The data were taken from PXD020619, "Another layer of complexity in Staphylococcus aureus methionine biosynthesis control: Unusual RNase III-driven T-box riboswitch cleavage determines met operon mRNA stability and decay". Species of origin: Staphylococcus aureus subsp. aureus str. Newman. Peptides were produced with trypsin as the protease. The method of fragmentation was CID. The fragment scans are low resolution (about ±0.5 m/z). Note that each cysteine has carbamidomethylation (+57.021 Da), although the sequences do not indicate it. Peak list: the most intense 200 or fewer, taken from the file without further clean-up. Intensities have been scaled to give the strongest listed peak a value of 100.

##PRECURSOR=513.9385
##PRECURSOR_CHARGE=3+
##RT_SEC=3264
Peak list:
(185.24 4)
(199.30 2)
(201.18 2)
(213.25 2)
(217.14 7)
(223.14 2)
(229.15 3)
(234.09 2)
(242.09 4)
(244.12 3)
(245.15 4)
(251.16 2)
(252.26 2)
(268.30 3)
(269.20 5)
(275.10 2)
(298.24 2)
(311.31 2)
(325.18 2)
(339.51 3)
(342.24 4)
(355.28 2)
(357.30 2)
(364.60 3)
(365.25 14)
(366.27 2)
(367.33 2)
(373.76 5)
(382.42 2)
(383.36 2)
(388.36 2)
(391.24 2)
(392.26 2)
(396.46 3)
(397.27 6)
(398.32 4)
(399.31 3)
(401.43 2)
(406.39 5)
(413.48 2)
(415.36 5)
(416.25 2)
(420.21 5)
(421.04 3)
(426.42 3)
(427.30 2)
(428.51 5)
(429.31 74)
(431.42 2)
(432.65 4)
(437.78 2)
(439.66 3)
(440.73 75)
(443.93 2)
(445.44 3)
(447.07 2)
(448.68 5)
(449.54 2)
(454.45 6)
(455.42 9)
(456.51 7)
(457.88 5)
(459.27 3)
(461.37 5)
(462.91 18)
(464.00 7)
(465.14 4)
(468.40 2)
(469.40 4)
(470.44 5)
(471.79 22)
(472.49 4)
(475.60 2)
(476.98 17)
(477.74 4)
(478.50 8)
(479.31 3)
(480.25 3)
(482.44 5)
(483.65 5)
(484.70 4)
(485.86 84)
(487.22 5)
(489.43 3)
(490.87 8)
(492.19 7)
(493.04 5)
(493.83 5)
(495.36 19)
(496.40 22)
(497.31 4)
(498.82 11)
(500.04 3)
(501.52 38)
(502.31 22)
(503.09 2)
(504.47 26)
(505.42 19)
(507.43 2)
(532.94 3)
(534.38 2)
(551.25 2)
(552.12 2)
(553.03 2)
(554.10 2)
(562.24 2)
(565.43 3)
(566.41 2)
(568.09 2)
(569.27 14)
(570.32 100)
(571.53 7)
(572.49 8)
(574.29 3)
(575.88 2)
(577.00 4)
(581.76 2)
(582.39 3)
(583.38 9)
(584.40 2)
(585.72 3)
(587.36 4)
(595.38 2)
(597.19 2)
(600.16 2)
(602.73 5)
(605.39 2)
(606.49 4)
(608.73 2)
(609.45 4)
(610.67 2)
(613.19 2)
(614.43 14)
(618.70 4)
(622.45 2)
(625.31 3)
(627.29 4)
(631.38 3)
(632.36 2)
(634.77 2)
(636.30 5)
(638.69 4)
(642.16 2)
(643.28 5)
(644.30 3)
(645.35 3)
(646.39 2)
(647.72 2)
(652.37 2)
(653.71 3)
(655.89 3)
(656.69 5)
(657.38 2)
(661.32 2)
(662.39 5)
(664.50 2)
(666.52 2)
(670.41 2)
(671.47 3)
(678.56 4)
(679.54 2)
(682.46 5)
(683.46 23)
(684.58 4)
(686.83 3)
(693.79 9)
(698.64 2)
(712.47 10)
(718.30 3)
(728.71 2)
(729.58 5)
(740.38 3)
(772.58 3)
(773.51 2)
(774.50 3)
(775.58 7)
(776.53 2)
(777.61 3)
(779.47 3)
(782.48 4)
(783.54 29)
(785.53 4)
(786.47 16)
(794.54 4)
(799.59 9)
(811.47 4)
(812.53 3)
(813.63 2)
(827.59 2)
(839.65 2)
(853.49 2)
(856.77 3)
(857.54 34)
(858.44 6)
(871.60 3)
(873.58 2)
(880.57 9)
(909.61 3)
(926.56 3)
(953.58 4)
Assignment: HHIIIDQIGDENK(+8.01)
Match confidence: secure
Modifications: a heavy SILAC label on K13; Formula: C60[13C]6H106N18[15N]2O22; Intensity explained: 33%; Cleavages seen: 6 of 12; From protein: Uncharacterized protein (NWMN_0576, A0A0H3K7A0); Taxon: Staphylococcus aureus; Measured neutral mass: 1538.794 Da; Stretches of unproven order: H1-I4, G9-E11, N12-K13
Peaks accounted for:
269.20,y2
365.25,b6++
429.31,b7++
476.98,b8-H2O++
485.86,b8++
495.36,y4-H2O
501.52,b4
570.32,y5
614.43,b5
683.46,y6
684.58,y6 M+1
811.47,y7
857.54,b7
858.44,b7 M+1